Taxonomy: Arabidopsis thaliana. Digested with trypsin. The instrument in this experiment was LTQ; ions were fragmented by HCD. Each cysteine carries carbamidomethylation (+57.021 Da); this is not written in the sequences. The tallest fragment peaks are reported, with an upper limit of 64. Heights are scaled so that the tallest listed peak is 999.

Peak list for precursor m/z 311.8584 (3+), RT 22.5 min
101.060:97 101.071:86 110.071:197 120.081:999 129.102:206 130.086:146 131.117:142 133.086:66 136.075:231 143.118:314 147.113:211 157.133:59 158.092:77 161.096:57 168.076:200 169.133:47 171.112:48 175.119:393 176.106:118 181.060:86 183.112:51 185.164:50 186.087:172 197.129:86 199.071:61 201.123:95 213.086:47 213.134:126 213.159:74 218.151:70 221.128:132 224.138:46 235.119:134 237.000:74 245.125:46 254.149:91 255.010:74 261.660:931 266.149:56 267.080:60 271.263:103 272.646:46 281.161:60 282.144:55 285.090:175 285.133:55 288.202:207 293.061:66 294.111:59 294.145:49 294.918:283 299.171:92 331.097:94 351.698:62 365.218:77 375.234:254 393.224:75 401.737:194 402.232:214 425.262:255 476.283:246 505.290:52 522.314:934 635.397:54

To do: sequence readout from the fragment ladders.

The precursor at m/z 311.8584, charge 3+, has a neutral mass of 932.553 Da.

y series, read from the C-terminus, starting from water plus a proton (19.018):
y1 175.119: +156.101 = R
y2 288.202: +113.083 = L/I
y3 425.262: +137.060 = H
y4 522.314: +97.052 = P
y5 635.397: +113.083 = L/I
Gap between the last y ion and the whole peptide (MH+): 298.16 = residues left unassigned

Putting the steps together: [298.16]LPHLR. This is not a full sequence. Any L could be I.

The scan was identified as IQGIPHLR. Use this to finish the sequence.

Gap 298.16 -> IQG (298.164)
The whole peptide comes to 932.556 Da, against 932.553 measured.

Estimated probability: 0.95
Fragment assignments:
175.119: y1
288.202: y2
425.262: y3
213.134: y3^2
522.314: y4
261.660: y4^2
635.397: y5
299.171: b3
158.092: y1-NH3
505.290: y4-NH3
402.232: y7-NH3^2
224.138: b2-H2O
281.161: b3-H2O
282.144: b3-NH3
101.071: imm. Q
110.071: imm. H